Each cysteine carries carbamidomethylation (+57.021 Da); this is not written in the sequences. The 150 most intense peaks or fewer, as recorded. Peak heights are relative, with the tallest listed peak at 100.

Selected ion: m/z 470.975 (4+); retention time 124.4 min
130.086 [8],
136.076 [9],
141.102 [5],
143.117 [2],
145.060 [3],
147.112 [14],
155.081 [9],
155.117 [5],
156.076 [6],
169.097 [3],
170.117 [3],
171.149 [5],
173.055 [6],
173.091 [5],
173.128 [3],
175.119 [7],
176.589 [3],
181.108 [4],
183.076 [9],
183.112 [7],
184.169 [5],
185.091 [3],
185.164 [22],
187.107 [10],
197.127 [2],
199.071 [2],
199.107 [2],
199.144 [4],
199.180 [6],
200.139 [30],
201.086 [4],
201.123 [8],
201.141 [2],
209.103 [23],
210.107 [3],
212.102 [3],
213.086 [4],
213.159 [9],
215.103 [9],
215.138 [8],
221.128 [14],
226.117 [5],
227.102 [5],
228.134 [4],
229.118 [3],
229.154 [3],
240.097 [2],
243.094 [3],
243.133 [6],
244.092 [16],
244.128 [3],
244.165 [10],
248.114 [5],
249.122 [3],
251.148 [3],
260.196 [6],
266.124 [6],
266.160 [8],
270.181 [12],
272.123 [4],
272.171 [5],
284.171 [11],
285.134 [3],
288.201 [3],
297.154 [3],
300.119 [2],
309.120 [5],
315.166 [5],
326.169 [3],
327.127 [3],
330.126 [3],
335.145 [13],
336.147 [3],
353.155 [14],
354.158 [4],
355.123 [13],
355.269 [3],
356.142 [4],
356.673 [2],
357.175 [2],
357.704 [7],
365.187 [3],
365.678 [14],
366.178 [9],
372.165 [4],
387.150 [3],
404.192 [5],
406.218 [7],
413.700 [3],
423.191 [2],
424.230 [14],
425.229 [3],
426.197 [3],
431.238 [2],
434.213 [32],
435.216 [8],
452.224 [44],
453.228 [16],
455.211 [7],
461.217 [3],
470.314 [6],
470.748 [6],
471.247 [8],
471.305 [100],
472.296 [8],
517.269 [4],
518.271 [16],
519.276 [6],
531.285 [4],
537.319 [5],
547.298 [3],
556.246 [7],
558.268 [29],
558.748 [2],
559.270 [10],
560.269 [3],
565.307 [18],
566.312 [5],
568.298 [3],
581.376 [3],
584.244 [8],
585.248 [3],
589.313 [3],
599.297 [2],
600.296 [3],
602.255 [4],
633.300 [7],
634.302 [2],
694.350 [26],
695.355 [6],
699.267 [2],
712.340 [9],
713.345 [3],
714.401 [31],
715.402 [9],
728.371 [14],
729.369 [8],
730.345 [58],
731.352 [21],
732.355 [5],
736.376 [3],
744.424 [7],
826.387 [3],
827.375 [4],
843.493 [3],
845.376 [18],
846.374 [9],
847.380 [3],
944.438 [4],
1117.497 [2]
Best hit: HAGSVIEAGDVDPDSFHK (0.99)
PTMs: none
Calculated monoisotopic mass: 1879.8701 Da
Intensity explained: 55%
Protein match: SERPINE1 mRNA-binding protein 1 isoform X1 (serbp1b, E7EYQ0)
Location: 310-327
Observed mass: 1879.871 Da
Fragment matches:
- y1-17, 130.086
- int GS, 145.060
- y1, 147.112
- int SV-18, 169.097
- int GD, 173.055
- int EA-28, 173.091
- a2, 181.108
- int EA-18, 183.076
- int DP-28, 185.091
- int VI-28, 185.164
- int SV, 187.107
- int EA, 201.086
- b2, 209.103
- b2 isotope, 210.107
- int DP, 213.086
- int VI, 213.159
- int DV, 215.103
- int IE-28, 215.138
- int GSV-18, 226.117
- int IE, 243.133
- int AGD, 244.092
- int GSV, 244.128
- b3-18, 248.114
- b3, 266.124
- y2-18, 266.160
- int GDV, 272.123
- y2, 284.171
- int FH, 285.134
- int PDS, 300.119
- int AGSV, 315.166
- int DVD, 330.126
- b4-18, 335.145
- b4-18 isotope, 336.147
- b4, 353.155
- int SFH-18, 354.158
- y6-18^2+, 356.673
- y6^2+, 365.678
- y6^2+ isotope, 366.178
- int SFH, 372.165
- int GDVD, 387.150
- y7^2+, 423.191
- a5, 424.230
- a5 isotope, 425.229
- y3, 431.238
- b5-18, 434.213
- b5-18 isotope, 435.216
- b5, 452.224
- b5 isotope, 453.228
- y4, 518.271
- y4 isotope, 519.276
- b6-18, 547.298
- y16^3+, 558.268
- y10^2+, 558.748
- b6, 565.307
- b6 isotope, 566.312
- int PDSFH, 584.244
- int PDSFH isotope, 585.248
- y5, 633.300
- y5 isotope, 634.302
- b7, 694.350
- b7 isotope, 695.355
- y6-18, 712.340
- y6-18 isotope, 713.345
- y6, 730.345
- y6 isotope, 731.352
- y6 2nd isotope, 732.355
- y7, 845.376
- y7 isotope, 846.374
- y7 2nd isotope, 847.380
- y8, 944.438

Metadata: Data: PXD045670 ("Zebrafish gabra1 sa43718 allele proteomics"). Species: Danio rerio. Proteomics of whole brain homogenates from zebrafish larvae carrying the gabra1 sa43718 nonsense allele compared with wildtype siblings. Pools of nine brains per genotype with two biological replicates were analysed to find proteins with abnormal expression after loss of gabra1 function. Sample details: material: whole brain homogenate. Proteolytic enzyme: trypsin. The instrument used was Q Exactive.